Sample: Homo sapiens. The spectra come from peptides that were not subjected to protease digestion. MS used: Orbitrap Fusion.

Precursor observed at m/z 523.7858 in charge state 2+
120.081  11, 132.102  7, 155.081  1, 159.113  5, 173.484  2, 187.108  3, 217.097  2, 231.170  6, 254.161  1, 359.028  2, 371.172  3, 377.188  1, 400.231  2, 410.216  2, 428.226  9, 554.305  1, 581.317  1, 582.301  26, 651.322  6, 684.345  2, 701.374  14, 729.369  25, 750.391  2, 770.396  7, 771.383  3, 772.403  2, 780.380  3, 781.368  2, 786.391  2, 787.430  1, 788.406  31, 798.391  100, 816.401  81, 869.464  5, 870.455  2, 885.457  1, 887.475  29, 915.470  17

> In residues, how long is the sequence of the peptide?
Length: 10 residues.

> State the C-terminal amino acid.
Leucine or isoleucine, L/I.

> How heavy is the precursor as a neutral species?
1045.557 Da, i.e. (m/z − 1.00728) × 2.

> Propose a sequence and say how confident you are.
RPSSPGFSVL 0.99

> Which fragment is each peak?
imm. F = 120.081, y1 = 132.102, internal PG = 155.081, internal SV-CO = 159.113, internal SV = 187.108, y2 = 231.170, b2 = 254.161, a4 = 400.231, b4-H2O = 410.216, b4 = 428.226, a6 = 554.305, b6 = 582.301, a7 = 701.374, b7 = 729.369, a8 = 788.406, b8-H2O = 798.391, b8 = 816.401, a9 = 887.475, b9 = 915.470